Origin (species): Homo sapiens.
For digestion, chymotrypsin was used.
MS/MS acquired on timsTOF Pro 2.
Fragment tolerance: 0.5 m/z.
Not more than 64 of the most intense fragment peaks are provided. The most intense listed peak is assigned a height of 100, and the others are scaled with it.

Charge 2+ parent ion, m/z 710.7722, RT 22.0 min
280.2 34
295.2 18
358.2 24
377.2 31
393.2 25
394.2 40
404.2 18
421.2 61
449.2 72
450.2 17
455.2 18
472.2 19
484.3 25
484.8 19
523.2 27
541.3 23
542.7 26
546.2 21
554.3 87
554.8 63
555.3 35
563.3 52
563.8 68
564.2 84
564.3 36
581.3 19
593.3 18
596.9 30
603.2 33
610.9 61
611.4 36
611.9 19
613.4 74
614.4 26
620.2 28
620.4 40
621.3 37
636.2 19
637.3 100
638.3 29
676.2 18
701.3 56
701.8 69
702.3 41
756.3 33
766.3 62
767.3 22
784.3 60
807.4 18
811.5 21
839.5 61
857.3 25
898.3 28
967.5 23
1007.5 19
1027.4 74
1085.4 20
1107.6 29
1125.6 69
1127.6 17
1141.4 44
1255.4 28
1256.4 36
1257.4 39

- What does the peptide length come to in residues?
  The peptide is 15 residues long.

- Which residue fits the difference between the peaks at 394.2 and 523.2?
  The peaks are 129.0 apart, matching glutamate (E) with residue mass 129.0.

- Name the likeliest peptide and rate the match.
  * GGGGGYDGYNEGGNF (99%)

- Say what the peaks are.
  y2 (280.2), y4 (394.2), y5 (523.2), y6 (637.3), y8 (857.3), b6 (449.2), b7 (564.2), b9 (784.3), b10 (898.3), b11 (1027.4), b13 (1141.4), b14 (1255.4), y6-NH3 (620.2), b7-H2O (546.2), b8-H2O (603.2), b9-H2O (766.3), a6 (421.2), a8 (593.3), precursor-H2O(2+) (701.8), b6+i (450.2), y6+i (638.3), b9-H2O+i (767.3)

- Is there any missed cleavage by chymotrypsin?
  2, after Y6 and Y9.

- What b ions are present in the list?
  b6, b7, b9, b10, b11, b13 and b14.

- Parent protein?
  Heterogeneous nuclear ribonucleoprotein A3 (HNRNPA3, P51991), residues 304 to 318.

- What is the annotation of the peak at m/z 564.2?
  What appears at m/z 564.2 is b7, namely the first 7 residues (GGGGGYD), charge 1+.